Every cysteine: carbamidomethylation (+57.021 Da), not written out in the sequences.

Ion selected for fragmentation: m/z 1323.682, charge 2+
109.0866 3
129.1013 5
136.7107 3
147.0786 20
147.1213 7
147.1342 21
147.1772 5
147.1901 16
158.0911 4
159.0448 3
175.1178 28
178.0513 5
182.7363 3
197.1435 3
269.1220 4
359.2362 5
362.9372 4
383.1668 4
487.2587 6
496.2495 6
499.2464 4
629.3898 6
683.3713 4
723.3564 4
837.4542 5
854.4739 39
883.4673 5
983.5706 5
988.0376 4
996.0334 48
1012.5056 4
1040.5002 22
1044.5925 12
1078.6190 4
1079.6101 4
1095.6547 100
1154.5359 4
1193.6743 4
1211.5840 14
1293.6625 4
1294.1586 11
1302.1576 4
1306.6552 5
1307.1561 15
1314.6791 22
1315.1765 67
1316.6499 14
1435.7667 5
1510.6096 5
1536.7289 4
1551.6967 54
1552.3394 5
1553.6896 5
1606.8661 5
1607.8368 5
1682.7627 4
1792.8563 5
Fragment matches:
1095.6547 y10
1315.1765 precursor-NH3++
1551.6967 b15
996.0334 y19++
854.4739 y8
175.1178 y1
1040.5002 b9
1314.6791 precursor-H2O++
496.2495 internal PGNNL
1792.8563 b17
837.4542 y8-NH3
1606.8661 y16
359.2362 y3
1012.5056 a9
1154.5359 b10
1078.6190 y10-NH3
158.0911 y1-NH3
683.3713 y6-NH3
269.1220 internal NGP
Peptide call: NLQQGDRVENGPGADIKPGNNLALR - 90%
Modified residues: none; Molecular formula: C110H184N38O38; Calculated mass: 2645.3634 Da; Cleavages seen: 7 of 24; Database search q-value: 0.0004; Protein match: Large ribosomal subunit protein uL2 (rplB, Q9L0D7); Location: 110-134; Measured neutral mass: 2645.349 Da; Stretches of unproven order: N1-D6, R7-E9, G11-D15, I16-K17, P18-L22, A23-L24

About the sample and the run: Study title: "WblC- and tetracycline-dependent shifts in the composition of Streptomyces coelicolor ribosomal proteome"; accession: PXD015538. Origin (species): Streptomyces coelicolor A3(2). Experimental condition: strain: A3(2); material: 70S ribosome fraction; genotype: wblC deletion mutant; treatment: tetracycline; dose: 0.25 µg/ml; time: 2 h. The enzyme used for digestion was trypsin. Mass spectrometer: Q Exactive. Fragmentation method: HCD.